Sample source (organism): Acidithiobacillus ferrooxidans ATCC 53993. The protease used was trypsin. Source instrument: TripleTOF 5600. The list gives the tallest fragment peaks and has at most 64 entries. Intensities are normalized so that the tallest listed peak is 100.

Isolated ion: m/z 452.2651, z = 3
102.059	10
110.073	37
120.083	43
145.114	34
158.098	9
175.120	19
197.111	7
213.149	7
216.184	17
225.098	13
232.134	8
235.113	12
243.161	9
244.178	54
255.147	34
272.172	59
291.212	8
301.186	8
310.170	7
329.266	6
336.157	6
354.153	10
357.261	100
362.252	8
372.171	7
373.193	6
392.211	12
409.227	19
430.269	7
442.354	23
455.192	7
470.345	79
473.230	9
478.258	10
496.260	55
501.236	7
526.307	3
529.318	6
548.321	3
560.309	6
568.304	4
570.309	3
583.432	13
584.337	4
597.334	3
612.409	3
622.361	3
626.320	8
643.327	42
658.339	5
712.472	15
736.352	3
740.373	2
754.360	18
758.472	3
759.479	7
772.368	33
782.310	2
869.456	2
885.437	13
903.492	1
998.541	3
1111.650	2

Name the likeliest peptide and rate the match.
[iTRAQ4plex]-VLILEFSHPR
Assignment confidence: almost certain

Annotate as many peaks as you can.
  175.120 y1+
  272.172 y2+
  409.227 y3+
  496.260 y4+
  643.327 y5+
  772.368 y6+
  998.541 y8+
  244.178 b1+
  357.261 b2+
  470.345 b3+
  583.432 b4+
  712.472 b5+
  255.147 y2-NH3+
  392.211 y3-NH3+
  478.258 y4-H2O+
  754.360 y6-H2O+
  216.184 a1+
  329.266 a2+
  442.354 a3+
  225.098 internal SH
  110.073 H immonium
  120.083 F immonium

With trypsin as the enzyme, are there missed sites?
Count: 0.

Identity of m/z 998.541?
m/z 998.541 corresponds to y8+, i.e. the last 8 residues (ILEFSHPR), charge 1+.

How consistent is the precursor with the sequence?
The theoretical value, m/z 452.2703, yields a relative error of -11.5 ppm.